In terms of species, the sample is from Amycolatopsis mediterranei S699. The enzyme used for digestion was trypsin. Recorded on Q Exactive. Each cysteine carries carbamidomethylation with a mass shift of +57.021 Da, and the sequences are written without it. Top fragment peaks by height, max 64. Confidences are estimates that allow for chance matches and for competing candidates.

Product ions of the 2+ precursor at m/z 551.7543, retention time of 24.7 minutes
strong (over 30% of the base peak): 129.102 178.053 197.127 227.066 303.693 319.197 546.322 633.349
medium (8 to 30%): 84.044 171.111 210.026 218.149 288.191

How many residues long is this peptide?
Its length is 11 residues.

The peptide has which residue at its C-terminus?
Lysine (K).

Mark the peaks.
218.149 y2
319.197 y3
546.322 y6
633.349 y7
227.066 b2
129.102 y1-H2O
84.044 a1
171.111 int(AV)

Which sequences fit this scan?
1. [Gln->pyro-Glu]-QDENSGAVTAK, probability 99%

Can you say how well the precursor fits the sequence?
The theoretical m/z is 551.7542, which gives an error of +0.2 ppm.

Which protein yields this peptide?
Secreted protein (RAM_03835, A0A9R0NRF1), residues 89 to 99.

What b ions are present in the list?
b2.